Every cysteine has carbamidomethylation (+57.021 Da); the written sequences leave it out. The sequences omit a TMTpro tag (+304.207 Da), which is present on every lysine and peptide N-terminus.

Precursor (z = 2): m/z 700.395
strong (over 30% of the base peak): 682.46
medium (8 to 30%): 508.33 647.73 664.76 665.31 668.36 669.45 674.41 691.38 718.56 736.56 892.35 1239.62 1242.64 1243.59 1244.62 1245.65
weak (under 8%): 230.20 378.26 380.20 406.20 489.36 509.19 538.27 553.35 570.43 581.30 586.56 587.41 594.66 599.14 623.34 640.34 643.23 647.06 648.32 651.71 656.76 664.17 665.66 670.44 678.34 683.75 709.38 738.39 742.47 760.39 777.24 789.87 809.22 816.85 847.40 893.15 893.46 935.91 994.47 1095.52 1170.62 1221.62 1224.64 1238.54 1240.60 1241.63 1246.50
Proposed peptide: TFSHDGK, 99%
Mods: only the fixed ones | Intensity explained: 21% | Cleavages seen: 5 of 6 | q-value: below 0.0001 | Source protein: Putative monooxygenase (KY5_6098, A0A291QHX8) | Location: 146-152 | Neutral mass: 1398.775 Da | Order not fixed by the main ion series: G6-K7
Assigned peaks: {"378.26": "a(1)", "406.20": "b(1)", "508.33": "y(2)", "509.19": "y(2) 13C", "553.35": "b(2)", "623.34": "y(3)", "640.34": "b(3)", "691.38": "p-H2O²⁺", "760.39": "y(4)", "847.40": "y(5)", "892.35": "b(5)", "994.47": "y(6)"}

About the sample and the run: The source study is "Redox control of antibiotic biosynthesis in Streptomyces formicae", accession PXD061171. Origin (species): Streptomyces formicae. The proteins underwent trypsin digestion. MS/MS on Orbitrap Eclipse, fragmentation by CID. Fragment tolerance: 0.5 m/z.